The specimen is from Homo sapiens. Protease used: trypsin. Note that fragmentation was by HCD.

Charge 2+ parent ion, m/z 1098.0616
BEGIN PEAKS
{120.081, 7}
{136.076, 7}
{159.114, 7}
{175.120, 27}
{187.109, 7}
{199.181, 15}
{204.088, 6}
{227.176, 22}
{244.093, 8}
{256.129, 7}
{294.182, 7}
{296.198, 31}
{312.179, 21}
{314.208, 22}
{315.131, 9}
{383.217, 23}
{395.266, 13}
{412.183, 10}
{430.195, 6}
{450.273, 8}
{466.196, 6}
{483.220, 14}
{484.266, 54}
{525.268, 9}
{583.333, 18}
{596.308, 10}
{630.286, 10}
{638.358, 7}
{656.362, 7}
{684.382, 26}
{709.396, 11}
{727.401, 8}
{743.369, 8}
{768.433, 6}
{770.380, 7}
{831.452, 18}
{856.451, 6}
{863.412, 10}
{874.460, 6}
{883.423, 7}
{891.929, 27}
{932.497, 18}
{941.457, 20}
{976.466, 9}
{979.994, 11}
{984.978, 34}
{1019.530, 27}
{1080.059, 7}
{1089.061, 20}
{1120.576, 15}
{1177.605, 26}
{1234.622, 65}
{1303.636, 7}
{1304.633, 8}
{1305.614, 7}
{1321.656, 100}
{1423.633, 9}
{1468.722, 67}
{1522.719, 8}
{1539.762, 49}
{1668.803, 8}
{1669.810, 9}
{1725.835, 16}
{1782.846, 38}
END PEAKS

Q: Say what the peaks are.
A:
y13	1321.656
y14	1468.722
y12	1234.622
y4	484.266
y15	1539.762
y18	1782.846
y20++	984.978
b3-H2O	296.198
y1	175.120
y9	1019.530
y18++	891.929
y6	684.382
y11	1177.605
y3	383.217
b2	227.176
b3	314.208
y2	312.179
y19++	941.457
parent-H2O++	1089.061
y7	831.452
y8	932.497
y5	583.333
y17	1725.835
a2	199.181
y10	1120.576
b4-H2O	395.266
b8-H2O	709.396
y17++	863.412
y16 isotope	1669.810
internal GGEA	315.131
y20-NH3++	976.466
y13-NH3	1304.633
b8	727.401
internal GGE	244.093
y16	1668.803
immonium F	120.081
internal SV	187.109
internal SV-CO	159.114
b7-H2O	638.358
y15++	770.380
b7	656.362
y13-H2O	1303.636

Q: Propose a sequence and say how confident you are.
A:
1) LLSVGGEAFSGGTSTFTVTAHR (very high)

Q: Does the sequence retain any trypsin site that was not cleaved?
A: Missed cleavages: none.